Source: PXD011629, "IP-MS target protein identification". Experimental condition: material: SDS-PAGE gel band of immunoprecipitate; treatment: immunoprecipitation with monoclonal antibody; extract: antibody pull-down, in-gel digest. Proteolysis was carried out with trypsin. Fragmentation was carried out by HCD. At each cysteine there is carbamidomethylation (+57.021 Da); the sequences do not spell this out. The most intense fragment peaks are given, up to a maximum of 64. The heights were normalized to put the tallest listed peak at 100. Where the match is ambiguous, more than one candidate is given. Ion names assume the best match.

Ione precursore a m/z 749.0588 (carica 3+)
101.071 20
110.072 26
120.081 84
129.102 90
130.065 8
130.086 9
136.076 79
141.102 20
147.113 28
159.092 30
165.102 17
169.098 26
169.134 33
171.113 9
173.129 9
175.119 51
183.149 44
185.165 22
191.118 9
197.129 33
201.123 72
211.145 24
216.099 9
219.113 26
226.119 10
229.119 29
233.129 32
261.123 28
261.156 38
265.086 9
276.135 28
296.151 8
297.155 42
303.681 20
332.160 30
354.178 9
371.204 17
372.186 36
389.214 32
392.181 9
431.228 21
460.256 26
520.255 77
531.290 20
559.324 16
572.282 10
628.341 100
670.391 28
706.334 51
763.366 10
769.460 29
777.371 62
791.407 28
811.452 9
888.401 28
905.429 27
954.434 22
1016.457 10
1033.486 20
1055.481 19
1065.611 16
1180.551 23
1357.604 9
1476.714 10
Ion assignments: 147.113 -> y1 | 261.156 -> y2 | 389.214 -> y3 | 520.255 -> y4 | 706.334 -> y5 | 777.371 -> y6 | 905.429 -> y7 | 1033.486 -> y8 | 1180.551 -> y9 | 1476.714 -> y12 | 197.129 -> b2 | 431.228 -> b4 | 559.324 -> b5 | 769.460 -> b7 | 1065.611 -> b10 | 129.102 -> y1-H2O | 130.086 -> y1-NH3 | 371.204 -> y3-H2O | 372.186 -> y3-NH3 | 888.401 -> y7-NH3 | 1016.457 -> y8-NH3 | 169.134 -> a2 | 141.102 -> internal PA-CO | 169.098 -> internal PA | 183.149 -> internal PI-CO | 211.145 -> internal PI | 233.129 -> internal PY-CO | 261.123 -> internal PY | 276.135 -> internal QF | 297.155 -> internal PAQ | 332.160 -> internal PYA | 460.256 -> internal PYAK | 572.282 -> internal PAQFQ | 670.391 -> internal PYAKPI | 101.071 -> imm(Q) | 120.081 -> imm(F) | 136.076 -> imm(Y) | 159.092 -> imm(W)
Candidate: VPYAKPIPAQFQQAWMQNK, probability 99%
PTMs: none | Error: +1.4 ppm | Explained intensity: 69% | Protein: pre-mRNA 3' end processing protein WDR33 (WDR33, Q9C0J8) | Location: 494-512